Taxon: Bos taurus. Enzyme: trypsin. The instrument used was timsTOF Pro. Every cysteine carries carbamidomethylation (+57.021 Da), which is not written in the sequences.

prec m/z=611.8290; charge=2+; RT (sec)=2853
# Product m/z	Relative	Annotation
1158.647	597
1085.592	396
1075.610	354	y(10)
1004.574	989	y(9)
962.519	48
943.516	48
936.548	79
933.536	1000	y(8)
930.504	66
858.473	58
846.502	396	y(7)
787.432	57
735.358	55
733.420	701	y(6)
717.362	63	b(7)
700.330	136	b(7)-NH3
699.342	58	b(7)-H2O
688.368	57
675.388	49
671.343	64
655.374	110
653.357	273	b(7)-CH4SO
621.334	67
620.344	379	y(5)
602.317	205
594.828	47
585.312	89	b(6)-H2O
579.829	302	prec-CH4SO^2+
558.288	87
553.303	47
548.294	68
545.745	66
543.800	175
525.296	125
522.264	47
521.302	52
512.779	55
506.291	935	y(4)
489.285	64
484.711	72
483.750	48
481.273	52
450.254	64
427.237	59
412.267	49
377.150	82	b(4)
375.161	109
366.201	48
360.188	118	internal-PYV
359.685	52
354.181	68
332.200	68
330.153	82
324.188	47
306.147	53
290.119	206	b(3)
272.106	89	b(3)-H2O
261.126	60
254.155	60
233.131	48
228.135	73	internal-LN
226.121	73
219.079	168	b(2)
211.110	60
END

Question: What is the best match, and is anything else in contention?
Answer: M[Oxidation]AASLLNPYVK
Confidence in the match: near certain

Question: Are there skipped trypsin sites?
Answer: Zero.